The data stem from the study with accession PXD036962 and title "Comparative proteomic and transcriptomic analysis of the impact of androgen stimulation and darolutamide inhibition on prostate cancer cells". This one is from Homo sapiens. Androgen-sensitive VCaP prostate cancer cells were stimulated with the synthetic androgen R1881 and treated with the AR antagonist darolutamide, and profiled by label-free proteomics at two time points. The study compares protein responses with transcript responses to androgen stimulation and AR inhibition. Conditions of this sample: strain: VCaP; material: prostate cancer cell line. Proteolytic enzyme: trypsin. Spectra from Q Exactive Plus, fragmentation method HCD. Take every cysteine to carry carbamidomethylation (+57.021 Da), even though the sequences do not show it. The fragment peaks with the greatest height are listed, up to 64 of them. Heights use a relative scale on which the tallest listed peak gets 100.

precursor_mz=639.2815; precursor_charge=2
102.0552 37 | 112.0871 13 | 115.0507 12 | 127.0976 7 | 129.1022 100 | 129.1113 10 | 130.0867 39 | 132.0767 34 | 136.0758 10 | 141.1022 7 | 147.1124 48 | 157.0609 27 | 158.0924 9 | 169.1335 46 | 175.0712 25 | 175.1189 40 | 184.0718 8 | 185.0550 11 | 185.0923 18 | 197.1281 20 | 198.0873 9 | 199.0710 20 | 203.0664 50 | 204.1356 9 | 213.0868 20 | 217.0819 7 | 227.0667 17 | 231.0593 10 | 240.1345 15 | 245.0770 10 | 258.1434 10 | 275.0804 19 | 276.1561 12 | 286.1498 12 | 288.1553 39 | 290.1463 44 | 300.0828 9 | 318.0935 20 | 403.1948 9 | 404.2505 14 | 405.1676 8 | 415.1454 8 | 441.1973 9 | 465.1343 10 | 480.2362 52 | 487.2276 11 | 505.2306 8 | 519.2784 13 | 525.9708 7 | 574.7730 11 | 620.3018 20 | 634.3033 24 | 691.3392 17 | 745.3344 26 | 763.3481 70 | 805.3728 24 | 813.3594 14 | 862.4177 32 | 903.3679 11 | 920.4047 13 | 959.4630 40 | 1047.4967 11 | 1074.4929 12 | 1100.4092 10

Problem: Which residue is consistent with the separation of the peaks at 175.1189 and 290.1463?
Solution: A gap of 115.0274 fits aspartate (D), residue mass 115.0269.

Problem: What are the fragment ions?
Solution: 102.0552 = a1+, 112.0871 = R-NH3 immonium, 158.0924 = y1-NH3+, 175.1189 = y1+, 217.0819 = a2+, 227.0667 = b2-H2O+, 245.0770 = b2+, 290.1463 = y2+, 403.1948 = y7++, 405.1676 = y3+, 620.3018 = y5+, 691.3392 = y6+, 805.3728 = y7+, 920.4047 = y8+

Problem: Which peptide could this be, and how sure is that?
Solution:
1) EDLDNASKDDR: 99%
Likely also present: SDDPVEDDKEK, charge 2, m/z 638.78; its peaks: 147.1124 = y1+, 203.0664 = b2+, 276.1561 = y2+, 318.0935 = b3+, 404.2505 = y3+, 415.1454 = b4+, 519.2784 = y4+, 634.3033 = y5+, 763.3481 = y6+, 862.4177 = y7+, 959.4630 = y8+, 1074.4929 = y9+